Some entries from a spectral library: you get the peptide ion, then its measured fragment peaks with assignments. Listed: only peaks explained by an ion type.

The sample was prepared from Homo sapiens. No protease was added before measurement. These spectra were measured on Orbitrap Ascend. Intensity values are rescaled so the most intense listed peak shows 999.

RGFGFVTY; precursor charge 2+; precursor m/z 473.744
mz[120.081]=47 imm F
mz[136.076]=246 imm Y
mz[173.129]=21 internal-VT-CO
mz[182.082]=458 y1+
mz[201.124]=43 internal-VT
mz[265.119]=64 y2-H2O+
mz[283.129]=498 y2+
mz[364.187]=27 y3-H2O+
mz[418.220]=87 b4+
mz[537.294]=190 a5+
mz[548.262]=15 b5-NH3+
mz[565.289]=615 b5+
mz[636.363]=920 a6+
mz[664.358]=999 b6+
mz[737.411]=318 a7+
mz[747.395]=229 b7-H2O+
mz[765.406]=809 b7+
Estimated probability: 99%

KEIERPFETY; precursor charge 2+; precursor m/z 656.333
mz[120.081]=15 imm F
mz[136.076]=42 imm Y
mz[182.081]=32 y1+
mz[240.135]=61 b2-H2O+
mz[241.118]=20 b2-NH3+
mz[258.145]=16 b2+
mz[283.129]=36 y2+
mz[475.219]=12 internal-PFET
mz[500.274]=10 b4+
mz[647.324]=29 prec-H2O++
mz[812.393]=39 y6+
mz[900.489]=15 b7+
mz[941.436]=75 y7+
mz[1029.542]=161 b8+
mz[1054.523]=312 y8+
mz[1102.589]=33 a9+
mz[1113.562]=24 b9-NH3+
mz[1130.577]=110 b9+
mz[1165.550]=52 y9-H2O+
mz[1183.565]=312 y9+
mz[1311.653]=999 prec+
Estimated probability: 99%

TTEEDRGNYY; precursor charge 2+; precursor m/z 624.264
mz[136.076]=564 imm Y
mz[175.108]=158 a2+
mz[182.082]=249 y1+
mz[185.093]=116 b2-H2O+
mz[203.103]=111 b2+
mz[345.145]=105 y2+
mz[903.381]=265 b8+
mz[916.383]=351 y7+
mz[1028.397]=150 y8-NH3+
mz[1045.428]=999 y8+
mz[1066.446]=165 b9+
mz[1146.474]=128 y9+
Estimated probability: 99%

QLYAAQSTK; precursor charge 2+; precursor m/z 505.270
mz[129.102]=288 y1-H2O+
mz[136.076]=525 imm Y
mz[147.113]=72 y1+
mz[214.155]=212 a2+
mz[242.150]=65 b2+
mz[248.161]=60 y2+
mz[335.192]=146 y3+
mz[384.698]=77 y7++
mz[388.186]=168 b3-NH3+
mz[459.221]=70 b4-NH3+
mz[463.250]=130 y4+
mz[534.289]=376 y5+
mz[605.326]=573 y6+
mz[768.390]=999 y7+
Estimated probability: 99%